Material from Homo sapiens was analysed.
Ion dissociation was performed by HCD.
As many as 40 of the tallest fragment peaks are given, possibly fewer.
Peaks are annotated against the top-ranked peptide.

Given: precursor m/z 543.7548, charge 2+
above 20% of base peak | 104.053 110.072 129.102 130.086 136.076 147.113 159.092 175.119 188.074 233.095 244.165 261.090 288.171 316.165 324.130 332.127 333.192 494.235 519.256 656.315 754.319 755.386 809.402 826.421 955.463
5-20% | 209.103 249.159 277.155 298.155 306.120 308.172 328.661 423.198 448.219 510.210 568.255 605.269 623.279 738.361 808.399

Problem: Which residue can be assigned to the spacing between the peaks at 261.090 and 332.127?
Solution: The gap amounts to 71.037; the matching residue is alanine (A) at residue mass 71.037.

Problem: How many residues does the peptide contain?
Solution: The peptide has 9 residues.

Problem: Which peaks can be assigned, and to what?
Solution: 147.113 (y1), 333.192 (y2), 448.219 (y3), 519.256 (y4), 656.315 (y5), 328.661 (y5^2+), 755.386 (y6), 826.421 (y7), 955.463 (y8), 261.090 (b2), 332.127 (b3), 568.255 (b5), 754.319 (b7), 129.102 (y1-H2O), 130.086 (y1-NH3), 316.165 (y2-NH3), 738.361 (y6-NH3), 233.095 (a2), 209.103 (internal HA), 308.172 (internal AVH), 324.130 (internal HAD), 423.198 (internal VHAD), 510.210 (internal HADW), 104.053 (imm. M), 110.072 (imm. H), 159.092 (imm. W)

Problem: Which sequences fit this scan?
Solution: MEAVHADWK [high, 99%]

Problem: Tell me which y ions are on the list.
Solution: y1, y2, y3, y4, y5, y6, y7 and y8.

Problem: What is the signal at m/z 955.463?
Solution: m/z 955.463 = y8; the last 8 residues (EAVHADWK), charge 1+.

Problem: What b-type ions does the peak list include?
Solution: b2, b3, b5 and b7.